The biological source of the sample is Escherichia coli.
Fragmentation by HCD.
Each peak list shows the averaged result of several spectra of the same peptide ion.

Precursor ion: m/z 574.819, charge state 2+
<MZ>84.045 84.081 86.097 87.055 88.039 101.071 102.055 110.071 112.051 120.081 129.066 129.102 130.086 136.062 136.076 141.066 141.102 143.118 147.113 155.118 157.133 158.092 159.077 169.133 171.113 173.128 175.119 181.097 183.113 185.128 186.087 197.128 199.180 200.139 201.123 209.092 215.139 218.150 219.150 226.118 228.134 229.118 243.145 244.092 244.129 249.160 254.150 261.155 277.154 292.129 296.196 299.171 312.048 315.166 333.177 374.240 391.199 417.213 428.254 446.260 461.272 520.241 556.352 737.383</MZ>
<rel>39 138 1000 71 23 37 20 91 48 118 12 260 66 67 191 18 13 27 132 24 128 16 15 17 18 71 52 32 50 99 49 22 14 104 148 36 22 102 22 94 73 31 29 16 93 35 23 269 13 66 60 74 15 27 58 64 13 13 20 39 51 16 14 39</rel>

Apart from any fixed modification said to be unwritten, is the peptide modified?
Yes, this peptide has deamidation on N8.

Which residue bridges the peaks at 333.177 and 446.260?
Measured gap 113.083 versus residue mass 113.084: a match to leucine or isoleucine (L/I).

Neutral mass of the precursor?
Take the m/z, subtract 1.00728, multiply what remains by 2, and you get 1147.623 Da.

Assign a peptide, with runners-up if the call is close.
IANIYQLN(+0.98)AK
Confidence: 99%

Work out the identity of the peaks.
147.11 is y1 | 218.15 is y2 | 333.18 is y3 | 446.26 is y4 | 737.38 is y6 | 185.13 is b2 | 299.17 is b3 | 129.10 is y1-H2O | 130.09 is y1-NH3 | 200.14 is y2-H2O | 201.12 is y2-NH3 | 315.17 is y3-H2O | 428.25 is y4-H2O | 157.13 is a2 | 158.09 is internal-AN-CO | 186.09 is internal-AN | 228.13 is internal-NI | 229.12 is internal-LN(+0.98) | 249.16 is internal-IY-CO | 277.15 is internal-IY | 292.13 is internal-YQ | 391.20 is internal-NIY | 520.24 is internal-YQLN(+0.98) | 84.05 is imm(Q-NH3) | 84.08 is imm(K-NH3) | 86.10 is imm(L/I) | 87.06 is imm(N) | 101.07 is imm(Q) | 136.08 is imm(Y) | 219.15 is y2 iso1

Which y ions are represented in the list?
y1, y2, y3, y4 and y6.

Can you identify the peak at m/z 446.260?
Ion: y4. m/z: 446.260. Corresponds to the last 4 residues (LNAK), charge 1+.

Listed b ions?
b2 and b3.

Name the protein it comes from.
Putative polysaccharide export protein GfcE (gfcE, P0A932), residues 312 to 321.